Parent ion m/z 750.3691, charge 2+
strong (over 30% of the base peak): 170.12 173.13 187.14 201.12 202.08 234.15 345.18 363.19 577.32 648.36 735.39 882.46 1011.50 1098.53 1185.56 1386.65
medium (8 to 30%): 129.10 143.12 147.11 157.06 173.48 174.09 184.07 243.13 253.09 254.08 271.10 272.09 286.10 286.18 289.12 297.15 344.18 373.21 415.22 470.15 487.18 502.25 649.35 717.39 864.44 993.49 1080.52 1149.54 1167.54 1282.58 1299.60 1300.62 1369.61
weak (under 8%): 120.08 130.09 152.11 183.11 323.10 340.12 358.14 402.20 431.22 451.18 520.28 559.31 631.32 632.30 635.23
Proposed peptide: ISNSSEFSAK(hib)ESK 0.90
Chemical formula: C63H102N16O26
Monoisotopic mass: 1498.7151 Da
Matched intensity: 79%
Cleavages seen: 12 of 12
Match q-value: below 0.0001
Species: Mus musculus
Observed mass: 1498.724 Da
Fragment ions: imm(F) (120.08) | y1-H2O (129.10) | y1-NH3 (130.09) | y1 (147.11) | a2 (173.13) | SN-CO internal (174.09) | b2-H2O (183.11) | SN-H2O internal (184.07) | b2 (201.12) | SN internal (202.08) | y2 (234.15) | SNS-H2O internal (271.10) | AK(hib) internal (286.18) | SNS internal (289.12) | b3-H2O (297.15) | K(hib)E internal (344.18) | y3-H2O (345.18) | y3 (363.19) | SAK(hib) internal (373.21) | b4 (402.20) | AK(hib)E internal (415.22) | K(hib)ES internal (431.22) | SSEF internal (451.18) | SAK(hib)E internal (502.25) | y4-H2O (559.31) | y4 (577.32) | y5 (648.36) | y6-H2O (717.39) | y6 (735.39) | y7-H2O (864.44) | y7 (882.46) | y8-H2O (993.49) | y8 (1011.50) | y9-H2O (1080.52) | y9 (1098.53) | y10-H2O (1167.54) | y10 (1185.56) | y11-NH3 (1282.58) | y11 (1299.60) | y12-NH3 (1369.61) | y12 (1386.65)

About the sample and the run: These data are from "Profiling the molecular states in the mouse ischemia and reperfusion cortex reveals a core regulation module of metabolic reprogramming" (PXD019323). The specimen is from Mus musculus. Peptides were produced with trypsin as the protease. The instrument in this experiment was Q Exactive Plus; ions were fragmented by HCD.